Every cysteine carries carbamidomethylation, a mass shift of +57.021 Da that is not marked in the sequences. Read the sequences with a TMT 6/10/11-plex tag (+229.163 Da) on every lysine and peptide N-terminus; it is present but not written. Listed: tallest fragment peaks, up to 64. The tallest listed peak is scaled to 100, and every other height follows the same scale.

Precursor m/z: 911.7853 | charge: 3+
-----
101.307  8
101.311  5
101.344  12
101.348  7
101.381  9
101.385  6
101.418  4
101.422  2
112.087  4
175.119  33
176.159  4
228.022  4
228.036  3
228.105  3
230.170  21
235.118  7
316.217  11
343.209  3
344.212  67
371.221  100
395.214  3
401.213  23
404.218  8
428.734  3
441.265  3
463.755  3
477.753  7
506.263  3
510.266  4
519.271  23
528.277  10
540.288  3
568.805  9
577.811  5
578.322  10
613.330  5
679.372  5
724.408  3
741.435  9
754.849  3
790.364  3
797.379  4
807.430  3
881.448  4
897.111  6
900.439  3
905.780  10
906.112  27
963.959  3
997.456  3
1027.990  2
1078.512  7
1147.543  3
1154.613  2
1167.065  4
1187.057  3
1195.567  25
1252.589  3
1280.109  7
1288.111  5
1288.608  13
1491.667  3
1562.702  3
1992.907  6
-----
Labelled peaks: {"371.22": "y6++", "344.21": "b1+", "175.12": "y1+", "906.11": "precursor-NH3+++", "1195.57": "y21++", "401.21": "y3+", "519.27": "b7-H2O++", "230.17": "whole tag", "316.22": "a1+", "905.78": "precursor-H2O+++", "578.32": "b3+", "528.28": "b7++", "568.81": "b8-H2O++", "741.44": "y6+", "404.22": "b5++", "235.12": "PH internal", "1078.51": "y19++", "1280.11": "b21++", "477.75": "b6++", "1992.91": "b16+", "613.33": "b9++", "577.81": "b8++", "679.37": "b4+", "1167.07": "b19++", "112.09": "R-NH3 immonium", "797.38": "y21+++", "510.27": "y8++", "754.85": "y13++", "963.96": "y17++", "807.43": "b5+", "395.21": "b5-H2O++", "790.36": "y14++", "441.27": "b2+", "428.73": "y7++", "1187.06": "y21-NH3++", "1491.67": "y13-NH3+", "540.29": "y4-NH3+", "1562.70": "y14-NH3+", "724.41": "y6-NH3+", "1027.99": "y18++", "1154.61": "b8+"}
ID: NPHTQFTVAGGCTNYDALRPER
P(correct): 0.99
Mods: only the fixed ones
Formula: C114[13C]4H182N35[15N]O37S
Monoisotopic mass: 2732.3292 Da
Mass error: +1.8 ppm
Share of listed intensity explained: 81%
Bond coverage: 14 of 21
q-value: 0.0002
Protein: Periplasmic [NiFe] hydrogenase large subunit (DQK91_07035, A0A6P1ZIP9)
Position in protein: 220-241
Order not shown by the fragments: G10-N14, A17-R19, P20-E21

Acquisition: The sample was taken from Oceanidesulfovibrio marinus. Sample details: run type: fraction series; strain: CS1; material: cells. Digestion enzyme: trypsin. MS instrument: Q Exactive Plus | fragmentation: HCD.